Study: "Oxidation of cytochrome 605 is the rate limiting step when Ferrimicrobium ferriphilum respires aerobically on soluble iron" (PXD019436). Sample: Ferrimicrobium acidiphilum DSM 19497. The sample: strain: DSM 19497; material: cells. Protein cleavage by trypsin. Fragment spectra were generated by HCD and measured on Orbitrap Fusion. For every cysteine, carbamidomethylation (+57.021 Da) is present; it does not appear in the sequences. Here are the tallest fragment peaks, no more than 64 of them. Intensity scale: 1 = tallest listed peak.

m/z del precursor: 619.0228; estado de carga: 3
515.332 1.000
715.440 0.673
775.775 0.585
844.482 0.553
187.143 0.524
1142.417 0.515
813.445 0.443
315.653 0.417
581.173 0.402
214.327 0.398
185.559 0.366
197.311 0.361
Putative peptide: TIEVALEGVVETVVALGR - 60%; or none of these - 40%
Ion assignments:
* 187.143 = a2
* 515.332 = y5
* 715.440 = y7
* 813.445 = b8
* 844.482 = y8